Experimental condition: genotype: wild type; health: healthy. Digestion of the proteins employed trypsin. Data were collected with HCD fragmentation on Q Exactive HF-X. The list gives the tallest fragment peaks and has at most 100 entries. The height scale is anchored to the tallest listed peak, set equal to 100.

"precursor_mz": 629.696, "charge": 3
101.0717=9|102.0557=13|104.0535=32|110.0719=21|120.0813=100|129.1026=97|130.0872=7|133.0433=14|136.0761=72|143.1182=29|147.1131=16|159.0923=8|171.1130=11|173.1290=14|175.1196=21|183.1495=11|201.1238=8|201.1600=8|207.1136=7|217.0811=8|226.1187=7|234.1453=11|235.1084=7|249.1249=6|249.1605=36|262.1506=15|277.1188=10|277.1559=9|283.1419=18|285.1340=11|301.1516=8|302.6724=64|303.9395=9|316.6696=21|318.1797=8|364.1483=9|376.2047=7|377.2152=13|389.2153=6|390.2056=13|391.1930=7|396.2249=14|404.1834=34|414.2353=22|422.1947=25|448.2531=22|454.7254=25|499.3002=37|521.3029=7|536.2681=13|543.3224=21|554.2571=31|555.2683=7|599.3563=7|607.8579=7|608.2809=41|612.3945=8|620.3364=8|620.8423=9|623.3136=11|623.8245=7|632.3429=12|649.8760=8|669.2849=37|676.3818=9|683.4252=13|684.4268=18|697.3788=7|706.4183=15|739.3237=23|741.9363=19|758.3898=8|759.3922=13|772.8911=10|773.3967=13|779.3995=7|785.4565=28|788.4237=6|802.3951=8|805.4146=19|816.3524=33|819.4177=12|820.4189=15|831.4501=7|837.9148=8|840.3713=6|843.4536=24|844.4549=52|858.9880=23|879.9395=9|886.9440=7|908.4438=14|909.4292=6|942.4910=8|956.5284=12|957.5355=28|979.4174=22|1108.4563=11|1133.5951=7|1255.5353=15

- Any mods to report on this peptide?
  The answer is no.

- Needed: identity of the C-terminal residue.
  Lysine, K.

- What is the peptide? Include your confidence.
  GLFSAITRPTPVNSLVSK, 99%

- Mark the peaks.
  147.1131 (y1), 234.1453 (y2), 521.3029 (y10(2+)), 599.3563 (y11(2+)), 649.8760 (y12(2+)), 706.4183 (y13(2+)), 741.9363 (y14(2+)), 785.4565 (y15(2+)), 858.9880 (y16(2+)), 171.1130 (b2), 318.1797 (b3), 129.1026 (y1-H2O), 130.0872 (y1-NH3), 143.1182 (a2), 120.0813 (F immonium)
Looks chimeric with: HFHPLFEYFDYESR, charge 3, m/z 629.62; its peaks: 175.1196 (y1), 262.1506 (y2), 285.1340 (b2), 391.1930 (y3), 422.1947 (b3), 554.2571 (y4), 669.2849 (y5), 779.3995 (b6), 816.3524 (y6), 908.4438 (b7), 979.4174 (y7), 1108.4563 (y8), 1255.5353 (y9)